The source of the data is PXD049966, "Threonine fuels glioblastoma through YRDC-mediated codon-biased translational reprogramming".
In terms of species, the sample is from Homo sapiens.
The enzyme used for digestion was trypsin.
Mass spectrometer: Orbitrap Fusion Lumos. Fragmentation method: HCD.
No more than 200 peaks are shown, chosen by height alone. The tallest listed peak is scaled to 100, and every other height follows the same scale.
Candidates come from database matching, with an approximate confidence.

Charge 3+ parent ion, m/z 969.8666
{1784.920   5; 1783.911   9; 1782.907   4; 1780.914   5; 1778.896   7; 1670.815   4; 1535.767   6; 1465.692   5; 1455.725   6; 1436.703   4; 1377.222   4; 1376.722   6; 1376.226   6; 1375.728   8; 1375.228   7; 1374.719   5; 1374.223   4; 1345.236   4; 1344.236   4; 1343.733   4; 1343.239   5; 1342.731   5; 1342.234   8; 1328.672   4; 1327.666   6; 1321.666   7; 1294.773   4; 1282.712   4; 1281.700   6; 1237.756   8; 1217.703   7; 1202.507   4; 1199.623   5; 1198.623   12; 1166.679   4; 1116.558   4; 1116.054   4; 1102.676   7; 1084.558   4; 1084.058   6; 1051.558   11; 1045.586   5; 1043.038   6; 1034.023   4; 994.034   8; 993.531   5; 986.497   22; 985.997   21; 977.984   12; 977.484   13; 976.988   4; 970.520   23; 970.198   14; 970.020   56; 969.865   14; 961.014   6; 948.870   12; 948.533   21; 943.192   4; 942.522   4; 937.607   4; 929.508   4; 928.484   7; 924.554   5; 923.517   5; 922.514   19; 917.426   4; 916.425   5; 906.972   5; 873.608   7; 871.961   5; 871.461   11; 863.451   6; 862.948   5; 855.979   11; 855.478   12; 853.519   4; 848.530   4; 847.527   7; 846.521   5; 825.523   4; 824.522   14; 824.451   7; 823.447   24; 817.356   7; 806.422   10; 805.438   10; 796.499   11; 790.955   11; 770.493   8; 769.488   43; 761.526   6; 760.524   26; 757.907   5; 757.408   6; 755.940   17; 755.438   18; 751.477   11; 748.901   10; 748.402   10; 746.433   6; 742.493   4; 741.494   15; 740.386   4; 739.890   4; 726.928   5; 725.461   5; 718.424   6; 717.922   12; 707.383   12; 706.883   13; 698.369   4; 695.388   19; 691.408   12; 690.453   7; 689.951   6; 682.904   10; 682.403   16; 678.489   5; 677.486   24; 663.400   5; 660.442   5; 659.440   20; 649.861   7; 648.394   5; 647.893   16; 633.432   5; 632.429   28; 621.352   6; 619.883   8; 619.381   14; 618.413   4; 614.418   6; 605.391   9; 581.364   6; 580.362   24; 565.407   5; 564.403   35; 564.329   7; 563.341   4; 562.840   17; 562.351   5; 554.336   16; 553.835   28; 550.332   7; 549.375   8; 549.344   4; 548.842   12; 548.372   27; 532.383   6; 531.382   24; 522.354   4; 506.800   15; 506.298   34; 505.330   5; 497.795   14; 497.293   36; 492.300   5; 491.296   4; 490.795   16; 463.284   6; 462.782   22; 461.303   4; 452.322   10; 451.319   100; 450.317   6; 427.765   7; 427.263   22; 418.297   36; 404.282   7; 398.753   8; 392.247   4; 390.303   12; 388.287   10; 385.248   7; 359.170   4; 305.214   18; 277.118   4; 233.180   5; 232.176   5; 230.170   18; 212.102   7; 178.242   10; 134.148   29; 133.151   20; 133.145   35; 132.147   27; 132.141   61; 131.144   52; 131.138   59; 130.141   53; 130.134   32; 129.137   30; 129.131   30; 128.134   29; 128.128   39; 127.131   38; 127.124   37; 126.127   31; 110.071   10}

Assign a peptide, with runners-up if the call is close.
[TMTpro]-LLQHGASLLGSAGAEFEVQDEK[TMTpro]
Estimated confidence: probable

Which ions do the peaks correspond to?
[(110.071, "immonium H"), (126.127, "reporter"), (127.124, "reporter"), (127.131, "reporter"), (128.128, "reporter"), (128.134, "reporter"), (129.131, "reporter"), (129.137, "reporter"), (130.134, "reporter"), (130.141, "reporter"), (131.138, "reporter"), (131.144, "reporter"), (132.141, "reporter"), (132.147, "reporter"), (133.145, "reporter"), (133.151, "reporter"), (134.148, "reporter"), (277.118, "int. EF"), (305.214, "tag ion"), (390.303, "a1"), (398.753, "b4^2+"), (418.297, "b1"), (427.263, "b5^2+"), (427.765, "b5^2+ iso1"), (451.319, "y1"), (452.322, "y1 iso1"), (462.782, "b6^2+"), (463.284, "b6^2+ iso1"), (497.293, "b7-H2O^2+"), (497.795, "b7-H2O^2+ iso1"), (506.298, "b7^2+"), (506.800, "b7^2+ iso1"), (531.382, "b2"), (532.383, "b2 iso1"), (553.835, "b8-H2O^2+"), (554.336, "b8-H2O^2+ iso1"), (562.351, "y2-H2O"), (562.840, "b8^2+"), (563.341, "b8^2+ iso1"), (580.362, "y2"), (581.364, "y2 iso1"), (619.381, "b9^2+"), (619.883, "b9^2+ iso1"), (647.893, "b10^2+"), (648.394, "b10^2+ iso1"), (659.440, "b3"), (660.442, "b3 iso1"), (682.403, "b11-H2O^2+"), (682.904, "b11-H2O^2+ iso1"), (691.408, "b11^2+"), (695.388, "y3"), (717.922, "b12-H2O^2+"), (718.424, "b12-H2O^2+ iso1"), (726.928, "b12^2+"), (746.433, "b13-H2O^2+"), (755.438, "b13^2+"), (755.940, "b13^2+ iso1"), (790.955, "b14^2+"), (796.499, "b4"), (805.438, "y4-H2O"), (806.422, "y4-NH3"), (823.447, "y4"), (824.451, "y4 iso1"), (825.523, "a5"), (853.519, "b5"), (855.478, "b15^2+"), (855.979, "b15^2+ iso1"), (922.514, "y5"), (923.517, "y5 iso1"), (924.554, "b6"), (969.865, "precursor^3+"), (970.198, "precursor^3+ iso1"), (993.531, "b17^2+"), (994.034, "b17^2+ iso1"), (1051.558, "y6"), (1198.623, "y7"), (1199.623, "y7 iso1"), (1237.756, "b9"), (1294.773, "b10"), (1327.666, "y8"), (1328.672, "y8 iso1"), (1455.725, "y10"), (1670.815, "y13"), (1783.911, "y14"), (1784.920, "y14 iso1")]

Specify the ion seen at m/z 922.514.
Ion: y5. m/z: 922.514. Corresponds to the last 5 residues (VQDEK), charge 1+.

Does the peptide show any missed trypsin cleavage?
Count: 0.